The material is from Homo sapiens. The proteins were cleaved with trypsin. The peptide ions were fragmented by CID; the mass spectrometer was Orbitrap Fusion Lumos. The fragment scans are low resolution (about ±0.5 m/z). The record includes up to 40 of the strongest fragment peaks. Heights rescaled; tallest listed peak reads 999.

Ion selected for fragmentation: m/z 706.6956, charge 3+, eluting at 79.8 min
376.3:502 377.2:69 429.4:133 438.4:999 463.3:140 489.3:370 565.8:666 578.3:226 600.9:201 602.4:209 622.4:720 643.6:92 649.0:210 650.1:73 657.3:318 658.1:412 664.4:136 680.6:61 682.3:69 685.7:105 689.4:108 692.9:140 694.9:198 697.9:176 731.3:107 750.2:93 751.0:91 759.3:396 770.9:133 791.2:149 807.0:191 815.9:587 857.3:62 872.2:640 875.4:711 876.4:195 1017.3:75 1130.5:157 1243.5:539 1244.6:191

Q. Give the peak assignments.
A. [(376.3, "y1 +K(tmt)"), (463.3, "y2 +S"), (578.3, "y3 +D"), (875.4, "y6 +PEA"), (438.4, "y6++"), (664.4, "y10++"), (791.2, "b5"), (1017.3, "b7 +PE"), (1130.5, "b8 +L"), (565.8, "b8++"), (1243.5, "b9 +L"), (622.4, "b9++"), (770.9, "b12++ +PEA"), (872.2, "b14++ +DS"), (857.3, "y6-H2O"), (377.2, "y1 isotope"), (876.4, "y6 isotope"), (1244.6, "b9 isotope")]

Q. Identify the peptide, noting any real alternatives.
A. (tmt)-PAS(ph)PEPELLPEADSK(tmt) (very high)

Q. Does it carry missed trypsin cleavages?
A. None present.